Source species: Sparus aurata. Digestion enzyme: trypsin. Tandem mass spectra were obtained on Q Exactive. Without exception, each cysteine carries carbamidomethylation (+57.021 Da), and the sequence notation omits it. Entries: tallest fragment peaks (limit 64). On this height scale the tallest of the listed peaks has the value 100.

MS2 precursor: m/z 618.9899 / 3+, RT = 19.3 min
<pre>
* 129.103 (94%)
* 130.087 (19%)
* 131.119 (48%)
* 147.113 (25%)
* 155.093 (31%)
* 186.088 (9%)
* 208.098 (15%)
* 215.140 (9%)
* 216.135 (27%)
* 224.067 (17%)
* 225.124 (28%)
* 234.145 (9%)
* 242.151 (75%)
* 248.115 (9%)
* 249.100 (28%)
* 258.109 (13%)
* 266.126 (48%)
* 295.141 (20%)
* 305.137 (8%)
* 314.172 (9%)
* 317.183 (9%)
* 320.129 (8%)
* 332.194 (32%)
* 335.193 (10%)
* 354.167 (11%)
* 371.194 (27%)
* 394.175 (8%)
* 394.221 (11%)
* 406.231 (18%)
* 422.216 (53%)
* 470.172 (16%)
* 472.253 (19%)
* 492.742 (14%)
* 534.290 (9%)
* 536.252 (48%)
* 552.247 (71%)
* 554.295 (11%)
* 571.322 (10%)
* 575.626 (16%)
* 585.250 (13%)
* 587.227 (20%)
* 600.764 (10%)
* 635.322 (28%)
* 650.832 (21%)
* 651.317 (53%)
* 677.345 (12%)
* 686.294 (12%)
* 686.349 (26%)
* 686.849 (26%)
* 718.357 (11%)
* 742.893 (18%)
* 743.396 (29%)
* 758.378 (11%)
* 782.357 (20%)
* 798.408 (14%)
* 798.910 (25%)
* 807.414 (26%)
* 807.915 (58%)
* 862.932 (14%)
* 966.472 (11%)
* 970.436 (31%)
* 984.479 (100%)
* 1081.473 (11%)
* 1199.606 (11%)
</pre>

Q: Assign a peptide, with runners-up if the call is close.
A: LQELATSKPESHQATSK
Estimated probability: 0.99

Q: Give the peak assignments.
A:
m/z 129.103: y1-H2O
m/z 130.087: y1-NH3
m/z 147.113: y1
m/z 216.135: y2-H2O
m/z 225.124: b2-NH3
m/z 234.145: y2
m/z 242.151: b2
m/z 314.172: internal ELA
m/z 317.183: y3-H2O
m/z 335.193: y3
m/z 354.167: b3-NH3
m/z 371.194: b3
m/z 406.231: y4
m/z 492.742: y9²⁺
m/z 534.290: y5
m/z 650.832: y12²⁺
m/z 677.345: y13-H2O²⁺
m/z 686.349: y13²⁺
m/z 686.849: y13²⁺ 13C
m/z 742.893: y14²⁺
m/z 743.396: b7
m/z 758.378: y7
m/z 798.408: y15-H2O²⁺
m/z 798.910: y15-H2O²⁺ 13C
m/z 807.414: y15²⁺
m/z 862.932: y16-NH3²⁺
m/z 966.472: y9-H2O
m/z 984.479: y9
m/z 1199.606: y11

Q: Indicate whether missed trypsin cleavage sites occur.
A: Missed cleavages: none.

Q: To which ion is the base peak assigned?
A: For m/z 984.479, the assignment is y9: the last 9 residues (PESHQATSK), charge 1+.